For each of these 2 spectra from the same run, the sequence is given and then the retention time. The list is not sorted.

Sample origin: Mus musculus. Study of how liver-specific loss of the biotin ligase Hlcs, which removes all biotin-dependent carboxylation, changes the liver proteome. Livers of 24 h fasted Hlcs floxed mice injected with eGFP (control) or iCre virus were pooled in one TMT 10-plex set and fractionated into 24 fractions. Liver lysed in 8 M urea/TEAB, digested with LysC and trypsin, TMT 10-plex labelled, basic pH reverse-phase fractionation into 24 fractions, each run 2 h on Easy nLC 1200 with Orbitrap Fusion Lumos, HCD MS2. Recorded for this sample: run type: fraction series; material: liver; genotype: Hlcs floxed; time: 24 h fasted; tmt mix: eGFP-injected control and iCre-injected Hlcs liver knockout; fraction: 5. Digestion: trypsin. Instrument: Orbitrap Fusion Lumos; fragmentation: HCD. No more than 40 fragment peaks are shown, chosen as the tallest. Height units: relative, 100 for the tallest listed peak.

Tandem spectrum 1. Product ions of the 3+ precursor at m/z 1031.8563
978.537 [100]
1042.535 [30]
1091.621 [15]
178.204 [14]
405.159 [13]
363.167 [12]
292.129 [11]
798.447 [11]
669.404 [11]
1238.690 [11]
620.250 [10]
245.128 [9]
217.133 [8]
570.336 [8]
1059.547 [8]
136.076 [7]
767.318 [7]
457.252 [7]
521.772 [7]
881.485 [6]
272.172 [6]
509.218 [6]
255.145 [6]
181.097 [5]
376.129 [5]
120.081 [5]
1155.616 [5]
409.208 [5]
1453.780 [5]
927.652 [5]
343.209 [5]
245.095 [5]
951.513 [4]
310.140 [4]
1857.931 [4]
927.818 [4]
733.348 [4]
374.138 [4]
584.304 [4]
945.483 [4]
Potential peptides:
* YQALGAELNVLPFC[+57.0215]SQFIPM[+15.9949]EVINAPR: 98%
Fragment annotation:
ion	m/z
y2	272.172
y3	343.209
y4	457.252
y5	570.336
y6	669.404
y7	798.447
y8	945.483
y9	1042.535
y9^2	521.772
y10	1155.616
b2	292.129
b3	363.167
b7	733.348
b10	1059.547
y2-NH3	255.145
y8-CH4SO	881.485
y9-CH4SO	978.537
y10-CH4SO	1091.621
y11-CH4SO	1238.690
y13-CH4SO	1453.780
y16-CH4SO	1857.931
int. PM[+15.9949]E	374.138
int. C[+57.0215]SQ	376.129
int. PFC[+57.0215]	405.159
int. PFC[+57.0215]SQ	620.250
int. PFC[+57.0215]SQF	767.318
imm(F)	120.081
imm(Y)	136.076
RT: 75.3 min

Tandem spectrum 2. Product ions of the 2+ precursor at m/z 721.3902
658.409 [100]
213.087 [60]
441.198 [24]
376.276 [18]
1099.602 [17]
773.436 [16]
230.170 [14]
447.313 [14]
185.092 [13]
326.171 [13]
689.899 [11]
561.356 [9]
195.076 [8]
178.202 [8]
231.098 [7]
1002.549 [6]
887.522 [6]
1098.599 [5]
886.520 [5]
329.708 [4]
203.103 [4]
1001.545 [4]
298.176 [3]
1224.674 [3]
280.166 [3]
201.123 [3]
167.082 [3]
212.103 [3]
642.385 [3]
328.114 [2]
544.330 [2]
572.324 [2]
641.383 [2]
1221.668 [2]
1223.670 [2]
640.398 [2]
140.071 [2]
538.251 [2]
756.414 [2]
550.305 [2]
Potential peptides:
* ETIPDIDPNAK[+229.1629]: 99%
Fragment annotation:
ion	m/z
y1	376.276
y2	447.313
y3	561.356
y4	658.409
y5	773.436
y6	886.520
y7	1001.545
y8	1098.599
b2	231.098
y3-NH3	544.330
y4-H2O	640.398
y4-NH3	641.383
y5-NH3	756.414
b2-H2O	213.087
b3-H2O	326.171
b5-H2O	538.251
a2	203.103
int. PN	212.103
int. PDID	441.198
tag ion	230.170
RT: 48.7 min